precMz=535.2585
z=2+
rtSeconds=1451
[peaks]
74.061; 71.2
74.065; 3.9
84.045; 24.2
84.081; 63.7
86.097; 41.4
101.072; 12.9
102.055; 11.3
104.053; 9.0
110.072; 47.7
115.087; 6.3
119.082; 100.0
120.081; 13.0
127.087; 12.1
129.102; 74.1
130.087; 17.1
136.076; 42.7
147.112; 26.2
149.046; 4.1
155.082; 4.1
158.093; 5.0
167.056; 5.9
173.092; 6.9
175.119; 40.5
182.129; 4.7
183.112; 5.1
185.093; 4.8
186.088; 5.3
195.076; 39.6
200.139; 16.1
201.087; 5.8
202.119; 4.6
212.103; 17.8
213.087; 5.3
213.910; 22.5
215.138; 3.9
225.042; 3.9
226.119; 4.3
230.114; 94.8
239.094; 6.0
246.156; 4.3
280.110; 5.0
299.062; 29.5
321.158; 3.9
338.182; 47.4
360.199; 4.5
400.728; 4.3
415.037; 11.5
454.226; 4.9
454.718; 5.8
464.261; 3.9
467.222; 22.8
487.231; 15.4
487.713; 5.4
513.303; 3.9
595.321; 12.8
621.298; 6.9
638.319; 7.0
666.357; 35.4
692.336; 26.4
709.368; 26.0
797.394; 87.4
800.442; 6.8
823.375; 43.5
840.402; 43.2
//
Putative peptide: TQMAK[+43.0058]EYR
Assignment confidence: 85%
Other possibilities: none in contention
Formula: C44H72N14O15S | Calculated monoisotopic mass: 1068.5022 Da | Precursor error: +0.2 ppm | Intensity explained: 42% | Cleavages seen: 6 of 7 | Precursor neutral mass: 1068.502 Da | Stretches of unproven order: T1-Q2
Explained peaks:
230.114: b2
74.061: a1
338.182: y2
823.375: y6-NH3
840.402: y6
136.076: Imm-Y
175.119: y1
692.336: y5-NH3
709.368: y5
84.045: Imm-E-H2O
467.222: y3
212.103: b2-H2O
101.072: Imm-Q
102.055: Imm-E
104.053: Imm-M
638.319: y4
621.298: y4-NH3
213.087: b2-NH3
158.093: y1-NH3
202.119: a2
321.158: y2-NH3

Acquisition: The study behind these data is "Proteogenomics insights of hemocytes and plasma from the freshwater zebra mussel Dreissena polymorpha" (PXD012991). The material is from Dreissena polymorpha. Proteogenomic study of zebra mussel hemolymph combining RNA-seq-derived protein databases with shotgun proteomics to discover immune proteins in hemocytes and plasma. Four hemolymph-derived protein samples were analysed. Enzyme used for proteolysis: trypsin. Acquisition was done on Q Exactive.